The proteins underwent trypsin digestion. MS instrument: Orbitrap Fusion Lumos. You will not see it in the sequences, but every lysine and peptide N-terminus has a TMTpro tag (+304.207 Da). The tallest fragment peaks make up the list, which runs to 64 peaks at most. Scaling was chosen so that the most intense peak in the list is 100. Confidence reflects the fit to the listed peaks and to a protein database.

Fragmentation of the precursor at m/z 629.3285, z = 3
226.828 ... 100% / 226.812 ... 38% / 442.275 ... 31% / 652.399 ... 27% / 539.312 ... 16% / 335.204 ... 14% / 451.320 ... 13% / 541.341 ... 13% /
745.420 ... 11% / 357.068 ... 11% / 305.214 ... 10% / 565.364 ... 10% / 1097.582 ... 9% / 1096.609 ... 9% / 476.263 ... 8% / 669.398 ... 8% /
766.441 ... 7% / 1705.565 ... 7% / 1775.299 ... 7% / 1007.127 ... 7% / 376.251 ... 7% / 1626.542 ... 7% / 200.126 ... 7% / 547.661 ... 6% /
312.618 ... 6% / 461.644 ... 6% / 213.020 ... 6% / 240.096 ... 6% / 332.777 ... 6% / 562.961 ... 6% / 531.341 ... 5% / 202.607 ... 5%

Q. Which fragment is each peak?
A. 451.320 = y1 +K | 565.364 = y2 +N | 442.275 = b1 +H | 541.341 = b2 +V | 669.398 = b3 +Q | 335.204 = b3^2+ | 305.214 = tag ion

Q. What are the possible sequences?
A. HVQQM[Oxidation]DDFNK
Match probability: 0.99

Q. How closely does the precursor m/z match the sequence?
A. The deviation from the calculated m/z of 629.3289 is -0.7 ppm.

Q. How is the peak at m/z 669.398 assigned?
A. The ion b3 accounts for m/z 669.398: the first 3 residues (HVQ), charge 1+.

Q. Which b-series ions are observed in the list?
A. b1, b2 and b3.